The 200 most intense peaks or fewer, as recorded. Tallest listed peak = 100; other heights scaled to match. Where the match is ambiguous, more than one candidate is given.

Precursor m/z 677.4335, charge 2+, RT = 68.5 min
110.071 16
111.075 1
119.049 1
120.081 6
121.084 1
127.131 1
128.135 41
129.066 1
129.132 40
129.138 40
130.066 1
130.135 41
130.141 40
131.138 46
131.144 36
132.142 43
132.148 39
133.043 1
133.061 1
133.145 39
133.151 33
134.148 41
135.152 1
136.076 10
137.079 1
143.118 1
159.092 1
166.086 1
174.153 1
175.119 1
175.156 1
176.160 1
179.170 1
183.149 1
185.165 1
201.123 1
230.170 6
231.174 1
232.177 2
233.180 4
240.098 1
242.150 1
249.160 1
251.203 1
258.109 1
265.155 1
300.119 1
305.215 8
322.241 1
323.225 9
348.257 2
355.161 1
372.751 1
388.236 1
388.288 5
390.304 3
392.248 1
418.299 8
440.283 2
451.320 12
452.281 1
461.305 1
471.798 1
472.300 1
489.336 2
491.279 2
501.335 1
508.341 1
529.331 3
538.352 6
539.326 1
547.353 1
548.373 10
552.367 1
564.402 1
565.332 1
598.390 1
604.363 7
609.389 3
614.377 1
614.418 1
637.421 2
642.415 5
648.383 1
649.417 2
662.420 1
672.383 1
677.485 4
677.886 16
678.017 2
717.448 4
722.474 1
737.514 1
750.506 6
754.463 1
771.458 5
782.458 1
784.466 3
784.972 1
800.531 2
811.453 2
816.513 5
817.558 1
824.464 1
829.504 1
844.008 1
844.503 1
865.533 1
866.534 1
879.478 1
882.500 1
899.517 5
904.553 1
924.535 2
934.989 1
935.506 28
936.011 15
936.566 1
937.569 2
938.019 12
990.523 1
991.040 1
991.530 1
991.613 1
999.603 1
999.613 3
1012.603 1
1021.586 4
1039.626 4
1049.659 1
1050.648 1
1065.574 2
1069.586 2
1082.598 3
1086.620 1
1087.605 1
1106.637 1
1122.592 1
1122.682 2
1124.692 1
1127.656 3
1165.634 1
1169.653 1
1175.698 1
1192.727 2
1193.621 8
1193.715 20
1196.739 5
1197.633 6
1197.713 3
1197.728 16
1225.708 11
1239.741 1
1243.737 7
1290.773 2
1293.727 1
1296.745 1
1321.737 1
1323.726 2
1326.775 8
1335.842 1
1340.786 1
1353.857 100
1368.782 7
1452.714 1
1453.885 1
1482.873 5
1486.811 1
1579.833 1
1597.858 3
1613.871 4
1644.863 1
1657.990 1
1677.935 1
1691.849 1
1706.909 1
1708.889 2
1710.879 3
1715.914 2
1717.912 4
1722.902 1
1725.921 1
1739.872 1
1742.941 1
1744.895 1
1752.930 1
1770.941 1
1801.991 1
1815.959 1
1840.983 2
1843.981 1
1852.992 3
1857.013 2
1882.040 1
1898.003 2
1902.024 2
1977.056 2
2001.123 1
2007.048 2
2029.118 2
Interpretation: [+304.2071]-IADLVSK[+304.2071] [0.90]
Mods: a TMTpro tag on the N-terminus and a TMTpro tag on K7
Monoisotopic mass: 1352.8524 Da
Mass error: +0.0 ppm
Backbone bonds with an ion: 6 of 6
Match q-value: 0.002
Source protein: DNA 5'-3' helicase (Ercc2, A0A8I6AH26)
Location: 253-259
Protein's organism: Rattus norvegicus
Order taken from the database: none
Annotated peaks:
- 127.131: reporter
- 128.135: reporter
- 129.132: reporter
- 129.138: reporter
- 130.135: reporter
- 130.141: reporter
- 131.138: reporter
- 131.144: reporter
- 132.142: reporter
- 132.148: reporter
- 133.145: reporter
- 133.151: reporter
- 134.148: reporter
- 135.152: reporter
- 305.215: intact tag
- 390.304: a1
- 418.299: b1
- 451.320: y1
- 489.336: b2
- 538.352: y2
- 604.363: b3
- 637.421: y3
- 717.448: b4
- 750.506: y4
- 816.513: b5
- 865.533: y5
- 936.566: y6
- 1353.857: precursor
Further peaks fit a co-eluting peptide: [+304.2071]-ITEYLC[+57.0215]EPLRK[+304.2071], 3+, precursor 677.39. Ions: b4 811.453, y4 817.558, b5 924.535, y6 1106.637

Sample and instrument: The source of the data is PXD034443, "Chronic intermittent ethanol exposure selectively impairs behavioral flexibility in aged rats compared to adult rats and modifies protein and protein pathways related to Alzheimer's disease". Source organism: Rattus norvegicus. Sample details: material: hippocampus; time: aged (70 weeks old at start); tmt mix: ethanol gavage and water gavage rats; fraction: 13. Proteins were proteolysed with trypsin. The instrument was Q Exactive HF.